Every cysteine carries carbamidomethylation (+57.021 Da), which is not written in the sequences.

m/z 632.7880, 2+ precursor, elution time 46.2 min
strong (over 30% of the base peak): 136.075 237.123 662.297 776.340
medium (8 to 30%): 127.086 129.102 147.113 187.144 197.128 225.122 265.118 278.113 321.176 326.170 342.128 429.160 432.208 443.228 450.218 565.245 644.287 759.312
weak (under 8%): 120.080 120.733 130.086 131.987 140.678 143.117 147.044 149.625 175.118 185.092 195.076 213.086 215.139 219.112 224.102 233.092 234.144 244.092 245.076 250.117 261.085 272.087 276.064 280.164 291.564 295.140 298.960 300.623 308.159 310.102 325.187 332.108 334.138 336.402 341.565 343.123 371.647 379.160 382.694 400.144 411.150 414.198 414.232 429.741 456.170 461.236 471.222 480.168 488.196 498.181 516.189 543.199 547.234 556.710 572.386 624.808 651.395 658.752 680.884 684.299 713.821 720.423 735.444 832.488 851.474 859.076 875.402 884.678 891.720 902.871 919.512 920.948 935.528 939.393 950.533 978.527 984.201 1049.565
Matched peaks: {"y1": 147.113, "y2": 234.144, "y3": 321.176, "y4": 450.218, "y5": 565.245, "y6": 662.297, "y7": 776.340, "b2": 225.122, "b3": 326.170, "y1-H2O": 129.102, "y1-NH3": 130.086, "y4-H2O": 432.208, "y5-H2O": 547.234, "y6-H2O": 644.287, "y7-NH3": 759.312, "b3-H2O": 308.159, "b4-H2O": 471.222, "a2": 197.128, "internal PD-CO": 185.092, "internal LT-CO": 187.144, "internal PD": 213.086, "internal LT": 215.139, "internal TY-CO": 237.123, "internal DE": 245.076, "internal YN-CO": 250.117, "internal TY": 265.118, "internal YN": 278.113, "internal DES": 332.108, "internal PDE": 342.128, "internal TYN": 379.160, "internal PDES": 429.160, "internal NPDE": 456.170, "internal PDESS": 516.189, "imm(Y)": 136.075}
Proposed peptides: {"(pyro)-QLTYNPDESSK": "99%"}
Chemical formula: C54H81N13O22
Calculated monoisotopic mass: 1263.5619 Da
Mass error: -0.4 ppm
Bond coverage: 9 of 10
From protein: Fibrinogen gamma chain (FGG, P02679)
Residues: 91-101
Species: Homo sapiens
Precursor neutral mass: 1263.561 Da

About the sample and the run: The biological source of the sample is Homo sapiens. Proteins from tissues or cells fractionated by SDS-PAGE (gel bands) or tryptic peptides fractionated by basic pH reversed-phase chromatography; fractions analysed by LC-MS/MS on LTQ Orbitrap Velos or Elite with high-resolution MS and MS/MS. Conditions of this sample: clinical group: histologically normal; time: fetal; material: placenta; extract: basic reversed-phase peptide fractionation; method: basic reversed-phase fractionation, LTQ Orbitrap Elite; fraction: 06. Acquired with HCD fragmentation.